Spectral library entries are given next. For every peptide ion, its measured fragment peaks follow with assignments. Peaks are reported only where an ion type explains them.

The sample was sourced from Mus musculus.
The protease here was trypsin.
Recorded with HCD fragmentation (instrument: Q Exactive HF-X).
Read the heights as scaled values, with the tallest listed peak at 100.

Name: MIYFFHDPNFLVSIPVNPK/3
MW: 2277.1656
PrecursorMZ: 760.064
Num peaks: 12
217.14 51 a2
244.17 22 y2
245.13 19 b2
311.17 38 int(PVN)
358.21 26 y3
554.33 100 y5
667.42 11 y6
754.45 49 y7
853.52 38 y8
954.41 19 b7
1165.51 24 b9
1312.59 20 b10
Conf.: very strong

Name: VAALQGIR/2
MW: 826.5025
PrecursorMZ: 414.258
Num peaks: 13
72.08 100 imm(V)
84.04 6 imm(Q-NH3)
86.10 64 imm(L/I)
143.12 53 a2
171.11 50 b2
175.12 34 y1
242.15 16 b3
345.22 13 y3
473.28 23 y4
522.30 4 b6-H2O
586.37 16 y5
657.40 42 y6
728.44 23 y7
Conf.: very strong

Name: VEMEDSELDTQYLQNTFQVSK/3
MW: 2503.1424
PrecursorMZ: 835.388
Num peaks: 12
201.12 86 a2
229.12 91 b2
234.15 59 y2
333.22 35 y3
461.27 29 y4
608.35 30 y5
823.43 83 y7
934.47 47 y8-NH3
951.49 100 y8
1064.58 57 y9
1210.61 22 y10-NH3
1227.64 48 y10
Conf.: very strong

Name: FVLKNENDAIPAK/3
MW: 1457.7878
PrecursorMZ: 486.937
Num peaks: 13
120.08 100 imm(F)
129.10 75 y1-H2O
130.09 10 y1-NH3
147.11 24 y1
218.15 9 y2
219.15 54 a2
242.19 7 int(LK)
247.14 11 b2
315.20 58 y3
550.29 7 y10++
606.83 6 y11++
614.35 3 y6
971.48 7 y9
Conf.: very strong